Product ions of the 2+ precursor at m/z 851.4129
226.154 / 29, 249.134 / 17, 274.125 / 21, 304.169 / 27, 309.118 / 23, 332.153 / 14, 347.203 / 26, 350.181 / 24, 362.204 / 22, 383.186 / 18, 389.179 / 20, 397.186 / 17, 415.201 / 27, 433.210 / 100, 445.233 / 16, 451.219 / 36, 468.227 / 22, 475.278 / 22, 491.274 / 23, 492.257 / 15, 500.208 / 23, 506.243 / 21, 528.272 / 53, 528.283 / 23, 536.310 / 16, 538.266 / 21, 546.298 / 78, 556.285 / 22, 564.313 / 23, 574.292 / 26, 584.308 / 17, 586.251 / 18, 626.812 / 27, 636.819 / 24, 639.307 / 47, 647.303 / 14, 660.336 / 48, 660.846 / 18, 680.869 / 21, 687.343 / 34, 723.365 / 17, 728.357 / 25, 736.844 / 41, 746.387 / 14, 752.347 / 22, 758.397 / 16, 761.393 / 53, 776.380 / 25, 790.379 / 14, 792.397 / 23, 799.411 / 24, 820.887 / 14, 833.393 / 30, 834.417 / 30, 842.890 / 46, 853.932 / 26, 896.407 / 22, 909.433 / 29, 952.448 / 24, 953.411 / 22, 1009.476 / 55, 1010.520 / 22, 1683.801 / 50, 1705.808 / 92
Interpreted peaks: 347.203: y3 +TAR; 546.298: y5 +AQ; 660.336: y6 +N; 761.393: y7 +T; 1009.476: y9 +TM[Oxidation]; 451.219: b4; 528.283: y5-H2O; 433.210: b4-H2O; 776.380: b7-H2O; 842.890: precursor-NH3^2+
Peptide matches:
- TFTTIETM[Oxidation]TNAQTAR [0.99]
Mods: oxidation on M8 | Chemical formula: C70H116N20O27S | Calculated mass: 1700.8039 Da | Share of listed intensity explained: 27% | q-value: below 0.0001 | Protein match: Glucose-6-phosphate isomerase (pgi, Q57F73) | Taxon: Brucella abortus | Stretches of unproven order: T1-T4, I5-E6, T7-M8, A11-Q12, T13-R15

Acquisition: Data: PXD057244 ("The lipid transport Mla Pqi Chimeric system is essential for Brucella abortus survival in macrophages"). Species: Brucella abortus. Recorded for this sample: material: cell lysate; extract: Strep-tag affinity pull-down of MpcA (MagStrep XT beads). Digestion was done with trypsin. The mass spectrometer was timsTOF Pro.